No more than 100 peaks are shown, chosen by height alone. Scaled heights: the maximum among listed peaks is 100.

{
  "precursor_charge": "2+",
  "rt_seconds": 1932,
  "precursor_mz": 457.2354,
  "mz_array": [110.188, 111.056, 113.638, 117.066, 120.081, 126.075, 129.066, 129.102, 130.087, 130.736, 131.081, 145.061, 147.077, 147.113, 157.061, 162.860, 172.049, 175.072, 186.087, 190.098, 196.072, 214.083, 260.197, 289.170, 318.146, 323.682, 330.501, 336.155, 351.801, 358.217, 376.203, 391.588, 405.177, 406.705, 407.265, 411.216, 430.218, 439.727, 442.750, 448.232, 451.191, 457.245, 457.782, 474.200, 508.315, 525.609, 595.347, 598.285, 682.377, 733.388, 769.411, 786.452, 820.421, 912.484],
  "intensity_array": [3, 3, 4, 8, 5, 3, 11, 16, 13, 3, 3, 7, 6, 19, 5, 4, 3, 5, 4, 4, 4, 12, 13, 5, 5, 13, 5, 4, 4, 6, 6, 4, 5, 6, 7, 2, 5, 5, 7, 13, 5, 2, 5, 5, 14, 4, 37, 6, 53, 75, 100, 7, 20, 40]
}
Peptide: GSSSSTFIK (0.99)
Modified residues: none; Molecular formula: C39H64N10O15; Error: +1.1 ppm; Bonds covered: 7 of 8; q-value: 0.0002; From protein: Platelet-derived growth factor receptor alpha (PDGFRA, P16234); Residues: 1053-1061; Protein's organism: Homo sapiens
Marked peaks:
ion	m/z
a2	117.066
imm F	120.081
y1-H2O	129.102
y1-NH3	130.087
b2	145.061
internal SS-CO	147.077
y1	147.113
internal SS-H2O	157.061
internal SS	175.072
b3-H2O	214.083
y2	260.197
y5-H2O 2+	289.170
internal STF-H2O	318.146
internal STF	336.155
y7-H2O 2+	376.203
y3	407.265
parent-H2O 2+	448.232
y4	508.315
y5	595.347
y6	682.377
y7	769.411

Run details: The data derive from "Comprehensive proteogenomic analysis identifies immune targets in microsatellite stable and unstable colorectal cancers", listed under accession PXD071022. organism=Homo sapiens. Experimental condition: material: primary tumor tissue (colon); clinical group: colorectal adenocarcinoma; extract: HLA class I peptides (W6/32 immunoprecipitation). No protease was used to prepare these peptides. The instrument in this experiment was Orbitrap Ascend.